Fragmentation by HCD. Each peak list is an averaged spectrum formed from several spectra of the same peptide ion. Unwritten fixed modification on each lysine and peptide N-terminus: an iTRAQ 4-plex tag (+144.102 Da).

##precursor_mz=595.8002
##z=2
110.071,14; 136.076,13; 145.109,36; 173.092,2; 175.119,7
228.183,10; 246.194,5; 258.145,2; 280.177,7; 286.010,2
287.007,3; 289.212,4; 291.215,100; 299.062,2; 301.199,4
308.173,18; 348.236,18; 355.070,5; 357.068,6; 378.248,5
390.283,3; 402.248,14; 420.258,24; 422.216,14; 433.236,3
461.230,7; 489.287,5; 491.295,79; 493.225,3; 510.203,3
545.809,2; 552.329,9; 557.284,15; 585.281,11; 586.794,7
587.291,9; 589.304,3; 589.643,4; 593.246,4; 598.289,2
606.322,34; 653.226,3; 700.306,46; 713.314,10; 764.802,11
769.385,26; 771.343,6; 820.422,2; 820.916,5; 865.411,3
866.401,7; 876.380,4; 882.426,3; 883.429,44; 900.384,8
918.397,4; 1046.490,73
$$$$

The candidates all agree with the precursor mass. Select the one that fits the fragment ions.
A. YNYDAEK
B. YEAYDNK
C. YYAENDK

Option A.

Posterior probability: 99%
Assigned peaks: {"136.076": "immonium Y", "145.109": "tag ion", "280.177": "a1", "291.215": "y1", "308.173": "b1", "402.248": "y2-H2O", "420.258": "y2", "422.216": "b2", "491.295": "y3", "557.284": "a3", "585.281": "b3", "586.794": "p-H2O^2", "587.291": "p-NH3^2", "606.322": "y4", "700.306": "b4", "769.385": "y5", "771.343": "b5", "865.411": "y6-H2O", "866.401": "y6-NH3", "883.429": "y6", "900.384": "b6"}